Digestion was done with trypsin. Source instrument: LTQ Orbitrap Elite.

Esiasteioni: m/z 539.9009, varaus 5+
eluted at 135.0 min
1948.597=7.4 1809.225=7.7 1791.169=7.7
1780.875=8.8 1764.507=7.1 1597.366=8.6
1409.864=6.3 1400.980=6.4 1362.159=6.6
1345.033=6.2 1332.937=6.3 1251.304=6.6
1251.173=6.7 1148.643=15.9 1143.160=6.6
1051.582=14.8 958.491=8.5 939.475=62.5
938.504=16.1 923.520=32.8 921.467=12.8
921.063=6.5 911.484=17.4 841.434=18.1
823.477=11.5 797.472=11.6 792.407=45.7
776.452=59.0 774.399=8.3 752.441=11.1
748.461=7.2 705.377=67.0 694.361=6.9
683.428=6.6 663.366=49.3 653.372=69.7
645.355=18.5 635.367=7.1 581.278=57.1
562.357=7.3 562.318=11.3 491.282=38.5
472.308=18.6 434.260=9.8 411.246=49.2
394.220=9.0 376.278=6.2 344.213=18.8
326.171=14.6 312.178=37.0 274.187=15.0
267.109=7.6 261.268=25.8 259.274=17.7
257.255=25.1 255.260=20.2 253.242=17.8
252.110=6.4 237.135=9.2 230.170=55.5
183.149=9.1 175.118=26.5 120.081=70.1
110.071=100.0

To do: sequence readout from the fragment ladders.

With a charge of 5+, the precursor at m/z 539.9009 amounts to 2694.468 Da as a neutral molecule.

y series (read from the C-terminus; start 19.018, water plus a proton):
y1 175.118: +156.100 = R
y2 274.187: +99.069 = V
y3 411.246: +137.059 = H
y5 653.372: +242.126 = a gap that could be E + L/I
y6 752.441: +99.069 = V
y7 823.477: +71.036 = A
y8 938.504: +115.027 = D
y9 1051.582: +113.078 = L/I
y10 1148.643: +97.061 = P
How far from the last y ion to MH+? 1546.83 = a gap of unknown composition

b ladder as read from the N-terminus, with a proton (1.007) as the base:
b1 344.213: +343.206 = N with the terminal +229.16
b2 491.282: +147.069 = F
b4 705.377: +214.095 = a gap that could be D + V
b5 792.407: +87.030 = S
b6 939.475: +147.068 = F

Given the precursor mass, the b ion at 939.475 and the y ion at 1148.643 break bonds that are 608.36 apart: a gap of unknown composition

These steps get as far as [TMT6plex]-NF<gap 214.095>SF<gap 608.36>PLDAV<gap 242.126>HVR, leaving the gaps open. Mass does not tell L from I, so L stands for either.

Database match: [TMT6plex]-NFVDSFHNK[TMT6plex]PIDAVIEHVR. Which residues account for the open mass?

Gap 214.095 -> VD (214.095)
Gap 608.36 -> HNK[TMT6plex] (608.360)
Gap 242.126 -> IE (242.127)
Whole peptide: calculated 2694.465 Da, measured 2694.468.

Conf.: confident
Peaks accounted for: 110.071 [H immonium] | 120.081 [F immonium] | 175.118 [y1] | 230.170 [whole tag] | 237.135 [internal-HV] | 252.110 [internal-HN] | 267.109 [internal-EH] | 274.187 [y2] | 326.171 [internal-PID] | 344.213 [b1] | 394.220 [y3-NH3] | 411.246 [y3] | 472.308 [internal-NK[TMT6plex]] | 491.282 [b2] | 562.357 [a3] | 635.367 [y14^3+] | 653.372 [y5] | 683.428 [internal-K[TMT6plex]PID] | 705.377 [b4] | 752.441 [y6] | 774.399 [b5-H2O] | 792.407 [b5] | 823.477 [y7] | 911.484 [a6] | 921.467 [b6-H2O] | 938.504 [y8] | 939.475 [b6] | 1051.582 [y9] | 1148.643 [y10]